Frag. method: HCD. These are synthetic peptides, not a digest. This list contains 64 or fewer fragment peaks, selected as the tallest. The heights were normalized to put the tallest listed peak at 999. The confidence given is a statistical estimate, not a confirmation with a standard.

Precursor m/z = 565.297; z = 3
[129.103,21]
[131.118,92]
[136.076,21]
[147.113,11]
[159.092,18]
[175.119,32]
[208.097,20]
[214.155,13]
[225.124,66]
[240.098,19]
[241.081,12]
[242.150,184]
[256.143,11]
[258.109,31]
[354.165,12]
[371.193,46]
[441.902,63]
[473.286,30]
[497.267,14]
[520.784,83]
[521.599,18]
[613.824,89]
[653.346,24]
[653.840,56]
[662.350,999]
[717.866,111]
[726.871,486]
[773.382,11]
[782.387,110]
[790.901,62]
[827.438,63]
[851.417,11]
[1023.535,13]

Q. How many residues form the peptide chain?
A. 14 residues in total.

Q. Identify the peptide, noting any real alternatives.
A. {"LQEPWGRPQEGQLR": "99%"}

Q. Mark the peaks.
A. 175.119: y(1), 473.286: y(4), 827.438: y(7), 520.784: y(9) 2+, 613.824: y(10) 2+, 662.350: y(11) 2+, 441.902: y(11) 3+, 726.871: y(12) 2+, 790.901: y(13) 2+, 242.150: b(2), 371.193: b(3), 1023.535: y(9)-NH3, 653.346: y(11)-H2O 2+, 653.840: y(11)-NH3 2+, 717.866: y(12)-H2O 2+, 782.387: y(13)-NH3 2+, 225.124: b(2)-NH3, 354.165: b(3)-NH3, 214.155: a(2), 240.098: int(QE-H2O), 258.109: int(QE), 159.092: imm W